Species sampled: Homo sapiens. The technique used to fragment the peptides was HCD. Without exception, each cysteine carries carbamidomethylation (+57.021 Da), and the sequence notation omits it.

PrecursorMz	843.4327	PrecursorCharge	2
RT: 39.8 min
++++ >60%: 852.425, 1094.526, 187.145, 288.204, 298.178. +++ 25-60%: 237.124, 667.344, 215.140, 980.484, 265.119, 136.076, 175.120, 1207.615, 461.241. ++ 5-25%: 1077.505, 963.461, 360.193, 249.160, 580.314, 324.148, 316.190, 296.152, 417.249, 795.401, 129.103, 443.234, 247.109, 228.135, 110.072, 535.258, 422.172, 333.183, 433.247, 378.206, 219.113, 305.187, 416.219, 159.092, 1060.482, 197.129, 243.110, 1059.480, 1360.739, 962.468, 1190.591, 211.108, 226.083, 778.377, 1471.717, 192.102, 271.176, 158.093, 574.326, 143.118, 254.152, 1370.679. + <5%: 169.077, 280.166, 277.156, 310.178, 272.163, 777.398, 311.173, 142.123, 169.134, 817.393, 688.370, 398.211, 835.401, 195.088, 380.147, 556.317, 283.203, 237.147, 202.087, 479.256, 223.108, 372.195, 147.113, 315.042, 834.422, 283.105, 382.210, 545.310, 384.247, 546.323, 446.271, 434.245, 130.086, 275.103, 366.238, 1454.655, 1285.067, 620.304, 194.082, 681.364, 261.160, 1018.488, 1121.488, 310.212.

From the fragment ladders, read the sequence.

The precursor has m/z 843.4327 and charge 2+, which gives a neutral mass of 1684.851 Da.

The y-ion series, read from the C-terminus, with a start of 19.018 (water plus a proton):
y1 175.120: +156.102 = R
y2 288.204: +113.084 = L/I
y3 417.249: +129.045 = E
y4 580.314: +163.065 = Y
y5 667.344: +87.030 = S
y6 795.401: +128.057 = Q
y7 852.425: +57.024 = G
y8 980.484: +128.059 = Q
y9 1094.526: +114.042 = N
y10 1207.615: +113.089 = L/I
y11 1370.679: +163.064 = Y
y12 1471.717: +101.038 = T
Beyond the last y ion, up to the whole peptide (MH+): 214.14 = possibly L/I + T

b series, read from the N-terminus, beginning at a proton (1.007):
b2 215.140: +214.133 = possibly L/I + T
b3 316.190: +101.050 = T
b4 479.256: +163.066 = Y

These singly charged ions give only part of the sequence: [214.133 Da]TYLNQGQSYELR. L stands for leucine or isoleucine, which have the same mass.

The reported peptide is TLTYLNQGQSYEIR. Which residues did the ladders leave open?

- TL: calculated 214.132, observed 214.133
Calculated mass 1684.842 Da; observed 1684.851 Da.

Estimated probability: 0.99
Annotated peaks: 175.120: y1; 288.204: y2; 417.249: y3; 580.314: y4; 667.344: y5; 795.401: y6; 852.425: y7; 980.484: y8; 1094.526: y9; 1207.615: y10; 1370.679: y11; 1471.717: y12; 215.140: b2; 316.190: b3; 479.256: b4; 158.093: y1-NH3; 271.176: y2-NH3; 777.398: y6-H2O; 778.377: y6-NH3; 835.401: y7-NH3; 962.468: y8-H2O; 963.461: y8-NH3; 1077.505: y9-NH3; 1190.591: y10-NH3; 197.129: b2-H2O; 298.178: b3-H2O; 461.241: b4-H2O; 574.326: b5-H2O; 688.370: b6-H2O; 187.145: a2; 228.135: LN internal; 237.124: TY-CO internal; 243.110: NQ internal; 247.109: TY-H2O internal; 249.160: YL-CO internal; 265.119: TY internal; 277.156: YL internal; 360.193: LTY-H2O internal; 378.206: LTY internal; 380.147: SYE internal; 136.076: immonium Y